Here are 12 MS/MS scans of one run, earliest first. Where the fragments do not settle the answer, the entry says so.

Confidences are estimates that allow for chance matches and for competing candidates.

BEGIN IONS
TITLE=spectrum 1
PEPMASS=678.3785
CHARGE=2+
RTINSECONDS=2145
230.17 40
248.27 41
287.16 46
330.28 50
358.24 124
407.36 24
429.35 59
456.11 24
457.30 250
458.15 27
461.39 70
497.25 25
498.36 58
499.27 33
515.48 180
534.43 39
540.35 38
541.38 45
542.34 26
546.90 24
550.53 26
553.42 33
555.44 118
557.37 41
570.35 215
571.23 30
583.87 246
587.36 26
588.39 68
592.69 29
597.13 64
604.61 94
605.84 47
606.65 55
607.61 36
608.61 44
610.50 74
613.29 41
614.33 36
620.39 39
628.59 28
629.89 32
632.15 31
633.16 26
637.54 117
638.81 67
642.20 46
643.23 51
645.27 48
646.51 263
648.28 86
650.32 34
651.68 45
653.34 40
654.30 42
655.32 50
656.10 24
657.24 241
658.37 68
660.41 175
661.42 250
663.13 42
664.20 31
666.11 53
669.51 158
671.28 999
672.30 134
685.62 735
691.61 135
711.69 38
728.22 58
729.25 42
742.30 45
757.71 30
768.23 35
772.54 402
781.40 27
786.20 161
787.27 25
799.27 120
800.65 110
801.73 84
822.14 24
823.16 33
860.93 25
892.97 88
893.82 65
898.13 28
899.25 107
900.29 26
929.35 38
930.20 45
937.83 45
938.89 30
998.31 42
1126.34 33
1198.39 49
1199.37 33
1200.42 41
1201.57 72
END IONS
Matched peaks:
m/z 287.16: b1
m/z 330.28: a2
m/z 358.24: b2
m/z 429.35: a3
m/z 457.30: b3
m/z 458.15: b3 isotope
m/z 557.37: y5
m/z 570.35: b4
m/z 571.23: b4 isotope
m/z 653.34: y7-H2O
m/z 654.30: y7-NH3
m/z 657.24: a5
m/z 669.51: precursor-H2O++
m/z 671.28: y7
m/z 672.30: y7 isotope
m/z 685.62: b5
m/z 742.30: b6
m/z 781.40: b7-H2O
m/z 786.20: y8
m/z 787.27: y8 isotope
m/z 799.27: b7
m/z 899.25: y9
m/z 900.29: y9 isotope
Top candidate: (+229.16)-GAVLN(+0.98)GGPPSTR
Chance of being right: 0.99
Other possibilities: none
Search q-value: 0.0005
Neutral mass: 1354.742 Da

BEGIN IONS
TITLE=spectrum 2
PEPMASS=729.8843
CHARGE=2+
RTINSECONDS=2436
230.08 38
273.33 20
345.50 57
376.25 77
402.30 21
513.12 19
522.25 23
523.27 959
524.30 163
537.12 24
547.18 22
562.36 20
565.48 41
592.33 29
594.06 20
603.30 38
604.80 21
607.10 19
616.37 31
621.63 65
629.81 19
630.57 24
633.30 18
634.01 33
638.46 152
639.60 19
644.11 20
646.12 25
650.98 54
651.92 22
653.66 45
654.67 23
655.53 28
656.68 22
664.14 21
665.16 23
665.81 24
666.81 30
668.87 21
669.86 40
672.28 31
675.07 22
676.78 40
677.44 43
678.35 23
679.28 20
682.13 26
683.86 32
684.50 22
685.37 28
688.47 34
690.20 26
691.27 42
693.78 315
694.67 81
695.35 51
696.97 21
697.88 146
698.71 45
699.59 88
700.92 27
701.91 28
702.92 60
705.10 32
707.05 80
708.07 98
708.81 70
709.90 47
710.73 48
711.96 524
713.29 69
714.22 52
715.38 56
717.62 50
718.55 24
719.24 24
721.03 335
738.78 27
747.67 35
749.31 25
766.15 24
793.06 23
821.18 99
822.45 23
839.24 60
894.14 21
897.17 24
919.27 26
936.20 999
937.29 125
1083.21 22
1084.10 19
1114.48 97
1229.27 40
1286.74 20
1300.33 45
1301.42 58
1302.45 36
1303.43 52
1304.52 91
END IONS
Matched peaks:
m/z 376.25: y1
m/z 402.30: b2
m/z 523.27: y2
m/z 524.30: y2 isotope
m/z 547.18: b3-H2O
m/z 638.46: y3
m/z 639.60: y3 isotope
m/z 721.03: precursor-H2O++
m/z 749.31: y4-NH3
m/z 821.18: b5
m/z 919.27: b6-NH3
m/z 936.20: b6
m/z 937.29: b6 isotope
m/z 1114.48: y7
Top candidate: (+229.16)-DGYQQN(+0.98)FK(+229.16)
Chance of being right: 0.99
Other possibilities: none
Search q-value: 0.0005
Neutral mass: 1457.754 Da

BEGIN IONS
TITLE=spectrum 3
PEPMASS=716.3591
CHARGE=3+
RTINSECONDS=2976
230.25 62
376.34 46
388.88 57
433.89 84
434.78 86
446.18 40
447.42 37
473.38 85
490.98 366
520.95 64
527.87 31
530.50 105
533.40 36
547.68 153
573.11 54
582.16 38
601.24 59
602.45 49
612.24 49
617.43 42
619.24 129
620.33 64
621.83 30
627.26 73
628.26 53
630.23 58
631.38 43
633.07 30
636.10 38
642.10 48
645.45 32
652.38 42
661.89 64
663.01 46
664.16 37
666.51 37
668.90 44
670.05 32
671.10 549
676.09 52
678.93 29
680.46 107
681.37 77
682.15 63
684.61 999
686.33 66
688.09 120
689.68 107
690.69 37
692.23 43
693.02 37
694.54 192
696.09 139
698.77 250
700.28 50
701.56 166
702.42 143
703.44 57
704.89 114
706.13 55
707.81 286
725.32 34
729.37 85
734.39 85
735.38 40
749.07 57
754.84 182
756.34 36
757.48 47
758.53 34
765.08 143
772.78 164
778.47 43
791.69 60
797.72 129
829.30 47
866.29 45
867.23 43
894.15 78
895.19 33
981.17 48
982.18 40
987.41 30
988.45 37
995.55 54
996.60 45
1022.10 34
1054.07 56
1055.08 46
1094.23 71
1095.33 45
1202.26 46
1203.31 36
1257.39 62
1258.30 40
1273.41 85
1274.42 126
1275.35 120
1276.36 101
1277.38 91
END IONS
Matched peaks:
m/z 376.34: y1
m/z 433.89: b6++
m/z 473.38: y2-NH3
m/z 490.98: b7++
m/z 547.68: b8++
m/z 619.24: y3
m/z 620.33: y3 isotope
m/z 630.23: b4
m/z 707.81: b10++
m/z 729.37: b5
m/z 734.39: y4
m/z 735.38: y4 isotope
m/z 765.08: b11++
Top candidate: (+229.16)-AVETVHNLC(+57.02)C(+57.02)N(+0.98)ENK(+229.16)
Chance of being right: 0.95
Other possibilities: none
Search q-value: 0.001
Neutral mass: 2146.055 Da

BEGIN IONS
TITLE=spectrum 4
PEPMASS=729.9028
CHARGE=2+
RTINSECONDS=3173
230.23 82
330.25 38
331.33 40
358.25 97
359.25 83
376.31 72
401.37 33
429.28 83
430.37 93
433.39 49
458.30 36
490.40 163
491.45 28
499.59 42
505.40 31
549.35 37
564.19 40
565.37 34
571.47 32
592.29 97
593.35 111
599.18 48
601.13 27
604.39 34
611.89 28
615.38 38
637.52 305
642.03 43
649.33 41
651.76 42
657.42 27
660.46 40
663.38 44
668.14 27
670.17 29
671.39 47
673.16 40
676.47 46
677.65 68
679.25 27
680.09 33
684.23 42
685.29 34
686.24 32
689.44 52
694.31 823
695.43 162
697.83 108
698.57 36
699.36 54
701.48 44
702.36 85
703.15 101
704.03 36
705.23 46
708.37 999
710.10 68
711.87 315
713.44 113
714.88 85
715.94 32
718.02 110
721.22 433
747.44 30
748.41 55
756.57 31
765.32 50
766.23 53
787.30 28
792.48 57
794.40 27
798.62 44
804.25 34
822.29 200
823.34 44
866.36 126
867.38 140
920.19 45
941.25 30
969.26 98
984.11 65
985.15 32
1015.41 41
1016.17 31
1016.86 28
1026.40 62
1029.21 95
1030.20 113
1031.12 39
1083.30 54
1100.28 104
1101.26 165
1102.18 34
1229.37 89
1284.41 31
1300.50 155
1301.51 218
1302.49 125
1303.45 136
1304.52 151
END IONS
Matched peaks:
m/z 358.25: y1-H2O
m/z 376.31: y1
m/z 430.37: b2
m/z 490.40: y3
m/z 491.45: y3 isotope
m/z 593.35: b3
m/z 637.52: y4
m/z 694.31: b4
m/z 695.43: b4 isotope
m/z 721.22: precursor-H2O++
m/z 748.41: y5-NH3
m/z 765.32: y5
m/z 804.25: b5-H2O
m/z 822.29: b5
m/z 823.34: b5 isotope
m/z 866.36: y6
m/z 969.26: b6
m/z 1026.40: b7
m/z 1100.28: y8
Top candidate: (+229.16)-Q(+0.98)AYTQFGGK(+229.16)
Chance of being right: 0.90
Other possibilities: none
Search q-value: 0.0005
Neutral mass: 1457.791 Da

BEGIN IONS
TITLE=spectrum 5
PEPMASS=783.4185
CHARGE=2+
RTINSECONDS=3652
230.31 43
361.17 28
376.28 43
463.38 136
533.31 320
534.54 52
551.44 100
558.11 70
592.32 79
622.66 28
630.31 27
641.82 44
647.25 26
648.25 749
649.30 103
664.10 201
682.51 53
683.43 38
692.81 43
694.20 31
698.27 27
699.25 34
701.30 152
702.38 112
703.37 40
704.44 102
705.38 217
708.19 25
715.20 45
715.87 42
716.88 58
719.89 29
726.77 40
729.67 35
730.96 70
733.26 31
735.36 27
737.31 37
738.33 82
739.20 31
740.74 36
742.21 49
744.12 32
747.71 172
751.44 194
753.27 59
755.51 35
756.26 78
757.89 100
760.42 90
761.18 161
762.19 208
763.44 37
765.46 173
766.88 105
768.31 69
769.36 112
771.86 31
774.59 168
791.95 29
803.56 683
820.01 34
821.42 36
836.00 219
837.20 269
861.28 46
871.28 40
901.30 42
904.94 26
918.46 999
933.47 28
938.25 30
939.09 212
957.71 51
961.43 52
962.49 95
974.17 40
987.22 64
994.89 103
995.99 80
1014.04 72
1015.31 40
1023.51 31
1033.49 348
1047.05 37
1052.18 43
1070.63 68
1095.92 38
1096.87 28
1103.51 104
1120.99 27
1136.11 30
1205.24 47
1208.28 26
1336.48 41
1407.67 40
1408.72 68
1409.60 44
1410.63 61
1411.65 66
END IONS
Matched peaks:
m/z 361.17: b1
m/z 376.28: y1
m/z 463.38: y2
m/z 533.31: b3
m/z 592.32: y3
m/z 630.31: b4-H2O
m/z 648.25: b4
m/z 649.30: b4 isotope
m/z 705.38: y4
m/z 762.19: b5
m/z 774.59: precursor-H2O++
m/z 861.28: b6
m/z 918.46: y6
m/z 1033.49: y7
m/z 1103.51: b8
Top candidate: (+229.16)-MGDN(+0.98)NVIESK(+229.16)
Chance of being right: 0.98
Other possibilities: none
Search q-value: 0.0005
Neutral mass: 1564.822 Da

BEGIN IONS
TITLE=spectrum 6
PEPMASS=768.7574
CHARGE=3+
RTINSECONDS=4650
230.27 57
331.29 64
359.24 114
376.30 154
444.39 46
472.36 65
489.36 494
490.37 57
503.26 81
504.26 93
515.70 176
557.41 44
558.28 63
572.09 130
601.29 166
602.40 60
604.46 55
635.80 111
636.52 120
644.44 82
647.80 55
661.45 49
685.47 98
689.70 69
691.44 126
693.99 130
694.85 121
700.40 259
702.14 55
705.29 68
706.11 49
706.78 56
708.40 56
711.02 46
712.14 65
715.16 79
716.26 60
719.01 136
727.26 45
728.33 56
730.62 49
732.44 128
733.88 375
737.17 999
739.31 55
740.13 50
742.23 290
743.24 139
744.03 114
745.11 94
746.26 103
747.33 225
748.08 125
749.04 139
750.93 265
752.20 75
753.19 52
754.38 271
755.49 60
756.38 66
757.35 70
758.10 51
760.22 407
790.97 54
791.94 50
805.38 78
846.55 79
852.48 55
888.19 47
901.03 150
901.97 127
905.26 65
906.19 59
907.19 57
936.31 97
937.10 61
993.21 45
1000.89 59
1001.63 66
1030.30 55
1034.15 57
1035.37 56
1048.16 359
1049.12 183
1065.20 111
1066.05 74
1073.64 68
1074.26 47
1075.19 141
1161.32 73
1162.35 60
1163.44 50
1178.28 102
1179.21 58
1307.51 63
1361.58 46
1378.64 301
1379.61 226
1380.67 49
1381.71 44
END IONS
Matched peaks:
m/z 503.26: y4
m/z 515.70: b5++
m/z 601.29: y5-NH3
m/z 602.40: y5-NH3 isotope
m/z 636.52: b7++
m/z 691.44: b8-H2O++
m/z 700.40: b8++
m/z 705.29: y6
m/z 1001.63: b14++
Top candidate: (+229.16)-K(+229.16)QISN(+0.98)LQQSISDAEQR
Chance of being right: 0.30
Other possibilities: (+229.16)-K(+229.16)Q(+0.98)ISNLQQSISDAEQR [0.30]; (+229.16)-K(+229.16)QISNLQQ(+0.98)SISDAEQR [0.20]; (+229.16)-K(+229.16)QISNLQQSISDAEQ(+0.98)R [0.10]
Same sequence; the site is what is uncertain.
Neutral mass: 2303.250 Da

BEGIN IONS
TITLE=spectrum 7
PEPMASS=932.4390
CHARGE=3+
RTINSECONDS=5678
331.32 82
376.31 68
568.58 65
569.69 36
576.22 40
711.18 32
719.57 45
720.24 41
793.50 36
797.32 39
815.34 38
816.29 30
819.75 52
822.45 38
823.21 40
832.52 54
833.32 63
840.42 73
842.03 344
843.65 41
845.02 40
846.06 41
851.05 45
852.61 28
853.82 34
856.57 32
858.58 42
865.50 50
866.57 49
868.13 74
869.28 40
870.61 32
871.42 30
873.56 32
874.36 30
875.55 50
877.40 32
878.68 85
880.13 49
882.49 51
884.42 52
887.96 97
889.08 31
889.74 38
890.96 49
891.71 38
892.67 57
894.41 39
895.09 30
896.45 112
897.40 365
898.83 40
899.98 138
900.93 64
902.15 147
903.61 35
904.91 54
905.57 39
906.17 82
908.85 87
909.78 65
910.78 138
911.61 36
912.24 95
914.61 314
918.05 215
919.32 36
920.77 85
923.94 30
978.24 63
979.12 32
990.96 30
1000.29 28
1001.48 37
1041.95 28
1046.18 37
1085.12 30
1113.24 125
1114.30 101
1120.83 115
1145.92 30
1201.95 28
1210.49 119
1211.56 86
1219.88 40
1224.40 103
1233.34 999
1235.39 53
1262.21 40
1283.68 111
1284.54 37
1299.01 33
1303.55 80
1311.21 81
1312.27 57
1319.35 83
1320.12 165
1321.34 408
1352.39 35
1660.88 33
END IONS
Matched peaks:
m/z 331.32: b1
m/z 376.31: y1
m/z 576.22: y3
m/z 815.34: b6
m/z 822.45: y5-H2O
m/z 840.42: y5
m/z 842.03: b13++
m/z 990.96: y14++
m/z 1085.12: y16++
m/z 1120.83: y17++
m/z 1210.49: b19++ or b9-H2O
m/z 1224.40: y19-H2O++ or y19-NH3++
m/z 1233.34: y19++
Top candidate: (+229.16)-TPQASTYSYETSDLC(+57.02)YTAEK(+229.16) with a sodium ion in place of a proton (+21.982 Da); the site is not settled
Chance of being right: 0.90
Other possibilities: none
Neutral mass: 2794.295 Da

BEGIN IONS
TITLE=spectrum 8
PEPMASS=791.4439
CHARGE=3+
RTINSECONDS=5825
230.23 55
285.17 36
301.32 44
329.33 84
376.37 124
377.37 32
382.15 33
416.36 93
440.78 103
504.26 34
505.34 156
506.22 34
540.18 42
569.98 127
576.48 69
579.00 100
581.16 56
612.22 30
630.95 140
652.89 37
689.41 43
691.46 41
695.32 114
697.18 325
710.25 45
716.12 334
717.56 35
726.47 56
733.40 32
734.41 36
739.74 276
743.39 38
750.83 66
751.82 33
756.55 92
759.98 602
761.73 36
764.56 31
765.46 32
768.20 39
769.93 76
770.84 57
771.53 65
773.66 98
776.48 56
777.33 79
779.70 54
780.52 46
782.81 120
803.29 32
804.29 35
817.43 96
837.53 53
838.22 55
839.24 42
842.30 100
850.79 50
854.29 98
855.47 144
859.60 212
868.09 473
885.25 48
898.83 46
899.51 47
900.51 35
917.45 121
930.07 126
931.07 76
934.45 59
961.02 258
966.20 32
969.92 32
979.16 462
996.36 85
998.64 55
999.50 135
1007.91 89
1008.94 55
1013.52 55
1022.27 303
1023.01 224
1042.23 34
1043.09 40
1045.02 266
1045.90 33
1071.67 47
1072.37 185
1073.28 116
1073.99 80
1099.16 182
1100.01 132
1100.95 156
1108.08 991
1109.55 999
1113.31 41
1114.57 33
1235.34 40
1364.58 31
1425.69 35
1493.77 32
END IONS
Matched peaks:
m/z 301.32: a1
m/z 329.33: b1
m/z 376.37: y1
m/z 377.37: y1 isotope
m/z 416.36: b2
m/z 505.34: y2
m/z 506.22: y2 isotope
m/z 576.48: y3
m/z 630.95: y7++
m/z 689.41: y4
m/z 695.32: y8++
m/z 759.98: y9++
m/z 817.43: y10++
m/z 842.30: b11++
m/z 854.29: b6
m/z 979.16: y13++
m/z 999.50: b14++
m/z 1022.27: y14++
Top candidate: (+229.16)-VSPPEDEEVK(+229.16)N(+0.98)LAEK(+229.16)
Chance of being right: 0.95
Other possibilities: none
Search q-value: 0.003
Neutral mass: 2371.310 Da

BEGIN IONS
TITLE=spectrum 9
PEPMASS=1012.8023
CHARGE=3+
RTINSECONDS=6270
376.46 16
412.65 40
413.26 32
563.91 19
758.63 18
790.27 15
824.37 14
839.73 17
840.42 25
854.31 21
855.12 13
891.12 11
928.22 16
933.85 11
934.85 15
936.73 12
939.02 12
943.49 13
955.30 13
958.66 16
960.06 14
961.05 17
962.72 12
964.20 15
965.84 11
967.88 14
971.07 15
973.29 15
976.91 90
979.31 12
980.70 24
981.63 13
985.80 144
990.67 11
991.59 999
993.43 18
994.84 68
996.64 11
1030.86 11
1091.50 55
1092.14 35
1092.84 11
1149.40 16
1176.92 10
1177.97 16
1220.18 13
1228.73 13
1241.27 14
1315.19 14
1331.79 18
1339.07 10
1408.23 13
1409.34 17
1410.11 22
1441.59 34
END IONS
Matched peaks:
m/z 412.65: y4++
m/z 840.42: y11++
m/z 854.31: b5
m/z 855.12: b5 isotope
m/z 976.91: y14++
m/z 1092.14: y16++
Top candidate: (+229.16)-NFTM(+15.99)DTESSVYN(+0.98)FEGEDYREK(+229.16)
Chance of being right: 0.30
Other possibilities: (+229.16)-NFTM(+15.99)DTESSVYNFEGEDYREK(+229.16) picked at isotope +1 [0.05]
Neutral mass: 3035.385 Da

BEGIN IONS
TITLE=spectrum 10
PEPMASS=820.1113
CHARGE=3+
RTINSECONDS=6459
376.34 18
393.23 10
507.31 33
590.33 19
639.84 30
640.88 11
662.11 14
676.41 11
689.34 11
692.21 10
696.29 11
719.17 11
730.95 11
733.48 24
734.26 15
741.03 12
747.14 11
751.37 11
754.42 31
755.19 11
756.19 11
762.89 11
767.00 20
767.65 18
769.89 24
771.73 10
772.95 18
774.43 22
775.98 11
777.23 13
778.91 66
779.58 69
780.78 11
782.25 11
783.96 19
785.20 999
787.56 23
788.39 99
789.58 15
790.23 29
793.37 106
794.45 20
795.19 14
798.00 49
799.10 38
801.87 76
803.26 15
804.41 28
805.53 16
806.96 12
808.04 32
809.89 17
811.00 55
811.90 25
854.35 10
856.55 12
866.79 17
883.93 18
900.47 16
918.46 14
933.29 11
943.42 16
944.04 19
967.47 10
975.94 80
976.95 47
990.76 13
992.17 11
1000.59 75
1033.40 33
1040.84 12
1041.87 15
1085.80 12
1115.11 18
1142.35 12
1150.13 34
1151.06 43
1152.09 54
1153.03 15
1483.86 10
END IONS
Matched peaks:
m/z 507.31: y2
m/z 754.42: y9++
m/z 790.23: b10++
m/z 793.37: a5
m/z 975.94: b13++
Top candidate: (+229.16)-YIGEEESAK(+229.16)LQEDMK(+229.16) picked at isotope +1
Chance of being right: 0.85
Other possibilities: none
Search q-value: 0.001
Neutral mass: 2457.312 Da (M+1 peak)

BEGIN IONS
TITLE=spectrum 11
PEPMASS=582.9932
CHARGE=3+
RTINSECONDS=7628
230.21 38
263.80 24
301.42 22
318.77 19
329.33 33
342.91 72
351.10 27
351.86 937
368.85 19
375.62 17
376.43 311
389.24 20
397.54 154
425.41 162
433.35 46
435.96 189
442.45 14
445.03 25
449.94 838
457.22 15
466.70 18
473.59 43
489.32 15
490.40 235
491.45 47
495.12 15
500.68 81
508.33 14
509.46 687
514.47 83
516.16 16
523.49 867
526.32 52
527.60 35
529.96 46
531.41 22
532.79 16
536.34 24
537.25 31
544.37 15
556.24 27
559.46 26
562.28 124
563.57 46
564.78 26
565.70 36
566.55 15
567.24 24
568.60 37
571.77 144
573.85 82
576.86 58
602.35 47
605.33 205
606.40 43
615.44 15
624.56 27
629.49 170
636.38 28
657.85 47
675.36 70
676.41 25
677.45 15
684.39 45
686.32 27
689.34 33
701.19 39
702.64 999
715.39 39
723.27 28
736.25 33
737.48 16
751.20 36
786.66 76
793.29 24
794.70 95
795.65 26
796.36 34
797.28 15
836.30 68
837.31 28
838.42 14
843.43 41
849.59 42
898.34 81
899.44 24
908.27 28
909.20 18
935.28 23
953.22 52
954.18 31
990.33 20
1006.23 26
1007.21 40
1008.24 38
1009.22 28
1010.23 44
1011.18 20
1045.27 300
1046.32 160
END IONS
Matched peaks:
m/z 329.33: b1
m/z 351.86: y5++
m/z 376.43: y1
m/z 425.41: y6++
m/z 433.35: y2
m/z 449.94: b6++
m/z 490.40: y3
m/z 491.45: y3 isotope
m/z 514.47: b7-H2O++
m/z 523.49: b7++ or b3
m/z 571.77: b8++
m/z 605.33: y4
m/z 606.40: y4 isotope
m/z 629.49: b9++
m/z 636.38: b4
m/z 702.64: y5
m/z 849.59: y6
m/z 898.34: b6
m/z 899.44: b6 isotope
Top candidate: (+229.16)-VGHLDFFPN(+0.98)GGK(+229.16)
Chance of being right: 0.99
Other possibilities: none
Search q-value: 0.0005
Neutral mass: 1745.958 Da

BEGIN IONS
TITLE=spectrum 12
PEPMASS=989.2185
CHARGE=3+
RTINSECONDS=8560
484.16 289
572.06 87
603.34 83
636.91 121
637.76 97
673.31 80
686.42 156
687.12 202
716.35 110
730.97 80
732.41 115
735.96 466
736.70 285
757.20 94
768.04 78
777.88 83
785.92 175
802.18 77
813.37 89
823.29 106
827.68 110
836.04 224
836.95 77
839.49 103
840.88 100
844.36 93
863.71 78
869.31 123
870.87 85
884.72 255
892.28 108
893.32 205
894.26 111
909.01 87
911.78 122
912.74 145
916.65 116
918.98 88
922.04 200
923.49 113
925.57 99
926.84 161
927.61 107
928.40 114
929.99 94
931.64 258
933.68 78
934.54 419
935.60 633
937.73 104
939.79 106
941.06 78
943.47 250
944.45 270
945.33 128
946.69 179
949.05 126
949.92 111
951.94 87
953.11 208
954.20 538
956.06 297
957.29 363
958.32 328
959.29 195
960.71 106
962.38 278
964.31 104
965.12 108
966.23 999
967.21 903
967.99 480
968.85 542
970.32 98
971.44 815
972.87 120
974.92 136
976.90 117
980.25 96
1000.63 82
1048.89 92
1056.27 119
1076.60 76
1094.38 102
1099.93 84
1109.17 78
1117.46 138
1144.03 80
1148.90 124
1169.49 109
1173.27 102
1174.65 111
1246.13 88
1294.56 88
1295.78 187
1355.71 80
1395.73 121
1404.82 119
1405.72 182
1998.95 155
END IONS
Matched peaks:
m/z 603.34: y3
m/z 636.91: b9++
m/z 686.42: b10++
m/z 732.41: y4
m/z 735.96: b11++
m/z 785.92: b12++
m/z 836.04: b13++
m/z 844.36: b5
m/z 869.31: y5
m/z 893.32: b14++
m/z 911.78: y14++
m/z 934.54: b15-H2O++
m/z 943.47: b15++
m/z 966.23: y6
m/z 968.85: y15++
m/z 1048.89: b17++
m/z 1117.46: b18++
m/z 1169.49: y19++
m/z 1294.56: y9
m/z 1395.73: y10
m/z 1998.95: b16
Top candidate: (+229.16)-RIEESAIDEVVVTNTIPHEVQK(+229.16) picked at isotope +1
Chance of being right: 0.99
Other possibilities: none
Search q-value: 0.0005
Neutral mass: 2964.634 Da (M+1 peak)

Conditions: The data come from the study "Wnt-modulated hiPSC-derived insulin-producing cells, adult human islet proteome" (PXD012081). Sample: Homo sapiens. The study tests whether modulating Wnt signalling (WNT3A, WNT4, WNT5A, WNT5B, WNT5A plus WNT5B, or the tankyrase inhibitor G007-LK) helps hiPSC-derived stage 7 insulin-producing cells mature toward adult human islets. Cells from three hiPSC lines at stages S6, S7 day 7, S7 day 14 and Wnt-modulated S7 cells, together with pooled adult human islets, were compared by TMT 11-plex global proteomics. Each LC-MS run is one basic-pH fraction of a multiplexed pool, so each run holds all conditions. The sample: run type: fraction series; material: hiPSC-derived pancreatic endocrine cells and adult pancreatic islets (mixed in TMT pool); extract: basic pH reversed-phase peptide fraction. Digested with trypsin. The peptide ions were fragmented by CID; the mass spectrometer was Orbitrap Fusion. MS2 resolution: low (0.5 m/z tolerance).